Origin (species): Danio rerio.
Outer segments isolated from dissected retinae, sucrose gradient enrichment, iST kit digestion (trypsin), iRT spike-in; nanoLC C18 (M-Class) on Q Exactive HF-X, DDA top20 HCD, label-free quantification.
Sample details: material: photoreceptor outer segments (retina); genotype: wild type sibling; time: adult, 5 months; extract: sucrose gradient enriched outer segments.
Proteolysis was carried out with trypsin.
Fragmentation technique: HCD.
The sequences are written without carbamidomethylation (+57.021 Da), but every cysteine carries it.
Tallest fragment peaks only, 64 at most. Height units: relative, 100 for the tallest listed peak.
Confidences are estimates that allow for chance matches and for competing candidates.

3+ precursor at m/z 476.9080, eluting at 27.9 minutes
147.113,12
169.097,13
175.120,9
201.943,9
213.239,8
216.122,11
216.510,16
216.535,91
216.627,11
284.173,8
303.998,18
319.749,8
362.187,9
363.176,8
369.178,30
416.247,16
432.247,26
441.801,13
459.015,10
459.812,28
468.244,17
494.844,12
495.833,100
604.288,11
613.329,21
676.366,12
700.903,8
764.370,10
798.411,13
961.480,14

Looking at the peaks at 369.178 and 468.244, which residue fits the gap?
The gap equals 99.066 and corresponds to valine (V), which has a residue mass of 99.068.

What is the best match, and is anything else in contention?
1. PAEAVYGQSEIHK (prob. 0.99)

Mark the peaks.
* 147.11 = y1
* 284.17 = y2
* 613.33 = y5
* 798.41 = y7
* 961.48 = y8
* 169.10 = b2
* 369.18 = b4
* 468.24 = b5
* 362.19 = y6-18^2

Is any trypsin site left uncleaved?
None present.

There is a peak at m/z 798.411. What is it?
m/z 798.411 represents y7, namely the last 7 residues (GQSEIHK), charge 1+.

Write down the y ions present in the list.
y1, y2, y5, y7 and y8.

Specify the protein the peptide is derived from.
Ras GTPase-activating protein-binding protein 1 isoform X1 (g3bp1, A0A8M2BKD5), residues 51 to 63.